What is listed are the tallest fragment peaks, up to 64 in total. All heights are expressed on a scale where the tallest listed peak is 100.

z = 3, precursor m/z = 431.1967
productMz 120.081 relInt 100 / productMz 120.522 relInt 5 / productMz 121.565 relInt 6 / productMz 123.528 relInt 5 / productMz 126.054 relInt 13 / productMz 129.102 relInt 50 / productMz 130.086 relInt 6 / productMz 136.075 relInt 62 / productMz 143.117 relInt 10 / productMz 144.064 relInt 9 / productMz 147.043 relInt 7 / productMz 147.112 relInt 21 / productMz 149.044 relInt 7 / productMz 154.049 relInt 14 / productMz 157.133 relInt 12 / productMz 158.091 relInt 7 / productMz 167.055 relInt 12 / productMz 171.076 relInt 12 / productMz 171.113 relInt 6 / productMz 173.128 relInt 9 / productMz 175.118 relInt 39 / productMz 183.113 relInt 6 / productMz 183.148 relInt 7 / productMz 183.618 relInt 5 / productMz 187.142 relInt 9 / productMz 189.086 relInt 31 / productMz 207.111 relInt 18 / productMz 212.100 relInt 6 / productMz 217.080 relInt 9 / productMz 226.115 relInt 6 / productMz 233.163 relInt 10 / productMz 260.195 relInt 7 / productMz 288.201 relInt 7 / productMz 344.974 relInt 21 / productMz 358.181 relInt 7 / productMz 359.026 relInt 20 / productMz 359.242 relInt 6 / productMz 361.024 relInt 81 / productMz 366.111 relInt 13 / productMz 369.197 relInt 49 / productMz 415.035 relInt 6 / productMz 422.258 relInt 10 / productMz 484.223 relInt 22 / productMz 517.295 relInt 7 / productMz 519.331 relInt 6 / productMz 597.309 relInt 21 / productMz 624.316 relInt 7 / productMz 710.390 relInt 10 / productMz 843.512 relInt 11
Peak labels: 175.118 -> y1 +R, 369.197 -> y3 +HG, 484.223 -> y4 +D, 597.309 -> y5 +L, 710.390 -> y6 +I, 217.080 -> b2 +SE, 158.091 -> y1-NH3, 189.086 -> a2, 366.111 -> int DCF, 120.081 -> F immonium
Match: SEDCFILDHGR (confident)
Elemental formula: C54H82N16O19S
Theoretical neutral mass: 1290.5663 Da
Intensity explained: 36%
Order taken from the database: S1-E2, D3-F5, H9-G10

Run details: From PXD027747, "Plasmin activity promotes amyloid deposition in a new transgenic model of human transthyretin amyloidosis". The analysed material came from Mus musculus. Digested with trypsin. Acquired on Q Exactive with HCD.